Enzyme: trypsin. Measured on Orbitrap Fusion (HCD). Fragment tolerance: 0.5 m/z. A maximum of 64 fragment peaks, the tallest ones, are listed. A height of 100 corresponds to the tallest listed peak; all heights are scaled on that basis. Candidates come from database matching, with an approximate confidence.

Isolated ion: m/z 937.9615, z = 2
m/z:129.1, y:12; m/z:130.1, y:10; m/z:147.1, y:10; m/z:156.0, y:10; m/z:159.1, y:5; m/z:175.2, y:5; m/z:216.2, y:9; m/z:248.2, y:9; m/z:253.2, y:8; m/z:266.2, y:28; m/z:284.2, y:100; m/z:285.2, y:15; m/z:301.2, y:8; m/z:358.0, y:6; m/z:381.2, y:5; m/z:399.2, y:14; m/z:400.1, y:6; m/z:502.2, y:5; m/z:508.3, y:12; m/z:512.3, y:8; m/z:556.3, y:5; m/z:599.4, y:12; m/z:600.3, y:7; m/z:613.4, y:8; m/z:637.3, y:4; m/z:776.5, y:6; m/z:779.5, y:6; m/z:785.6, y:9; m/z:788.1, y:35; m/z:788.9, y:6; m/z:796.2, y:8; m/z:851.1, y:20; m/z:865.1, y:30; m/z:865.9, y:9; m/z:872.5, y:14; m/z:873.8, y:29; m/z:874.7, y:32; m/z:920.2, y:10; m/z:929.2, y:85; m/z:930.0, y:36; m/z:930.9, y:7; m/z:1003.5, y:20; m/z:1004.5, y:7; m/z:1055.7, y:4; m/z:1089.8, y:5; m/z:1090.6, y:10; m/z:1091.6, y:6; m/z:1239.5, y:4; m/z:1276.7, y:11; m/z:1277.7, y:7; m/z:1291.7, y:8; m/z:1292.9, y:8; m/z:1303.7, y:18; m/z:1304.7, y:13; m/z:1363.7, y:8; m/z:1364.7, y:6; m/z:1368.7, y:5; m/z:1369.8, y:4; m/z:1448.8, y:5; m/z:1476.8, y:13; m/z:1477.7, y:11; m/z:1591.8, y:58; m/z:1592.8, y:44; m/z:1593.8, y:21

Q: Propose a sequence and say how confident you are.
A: GQDVGRYQVSWSLDHK
Conf.: 0.99
Other contenders: none

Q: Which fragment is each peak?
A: 129.1 (y1-H2O), 147.1 (y1), 159.1 (W immonium), 266.2 (y2-H2O), 284.2 (y2), 301.2 (b3), 381.2 (y3-H2O), 399.2 (y3), 512.3 (y4), 599.4 (y5), 613.4 (b6), 776.5 (b7), 785.6 (y6), 788.1 (y13++), 865.1 (b15++), 872.5 (y7), 929.2 (prec-H2O++), 1003.5 (b9), 1004.5 (b9 iso1), 1090.6 (b10), 1091.6 (b10 iso1), 1276.7 (b11), 1277.7 (b11 iso1), 1363.7 (b12), 1364.7 (b12 iso1), 1448.8 (a13), 1476.8 (b13), 1477.7 (b13 iso1), 1591.8 (b14), 1592.8 (b14 iso1)

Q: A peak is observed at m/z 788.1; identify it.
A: The ion at m/z 788.1 is y13++, corresponding to the last 13 residues (VGRYQVSWSLDHK), charge 2+.

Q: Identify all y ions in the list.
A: y1, y2, y3, y4, y5, y6, y7 and y13.